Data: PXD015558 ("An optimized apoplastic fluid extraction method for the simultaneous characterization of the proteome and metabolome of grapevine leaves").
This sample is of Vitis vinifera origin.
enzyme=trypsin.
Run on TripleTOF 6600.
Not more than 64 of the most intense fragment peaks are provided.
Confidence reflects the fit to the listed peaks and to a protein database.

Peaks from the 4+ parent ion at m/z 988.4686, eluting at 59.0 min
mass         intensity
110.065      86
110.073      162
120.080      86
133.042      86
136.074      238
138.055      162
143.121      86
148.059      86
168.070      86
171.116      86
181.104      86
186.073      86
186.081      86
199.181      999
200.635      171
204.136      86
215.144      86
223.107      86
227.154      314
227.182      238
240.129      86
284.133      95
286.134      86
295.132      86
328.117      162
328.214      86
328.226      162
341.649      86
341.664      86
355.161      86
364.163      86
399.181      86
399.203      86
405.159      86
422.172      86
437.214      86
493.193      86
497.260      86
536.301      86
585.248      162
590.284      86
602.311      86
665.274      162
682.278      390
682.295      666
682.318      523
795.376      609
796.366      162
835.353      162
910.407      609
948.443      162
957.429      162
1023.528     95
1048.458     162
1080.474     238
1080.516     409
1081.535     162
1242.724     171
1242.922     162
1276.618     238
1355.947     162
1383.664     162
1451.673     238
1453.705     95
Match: LITPEGAKEFEC(+57.02)PDDVYVLDHAEEIGIDLPYSC(+57.02)R
Certainty: fairly high
Calculated mass: 3949.8390 Da | Mass error: +1.6 ppm | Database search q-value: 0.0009
Annotation: 110.073 imm H; 120.080 imm F; 133.042 imm C(cam); 136.074 imm Y; 143.121 internal-IG-CO; 171.116 internal-IG; 199.181 a2; 227.182 b2; 328.117 internal-PDD; 328.226 b3; 341.649 y5++; 355.161 internal-PEGA; 405.159 y3-NH3; 422.172 y3; 437.214 internal-LDHA; 493.193 internal-DDVY; 536.301 b5-H2O; 585.248 y4; 665.274 y5-NH3; 682.295 y5; 795.376 y6; 796.366 y6 isotope; 910.407 y7; 1023.528 y8; 1080.516 y9; 1081.535 y9 isotope; 1451.673 y12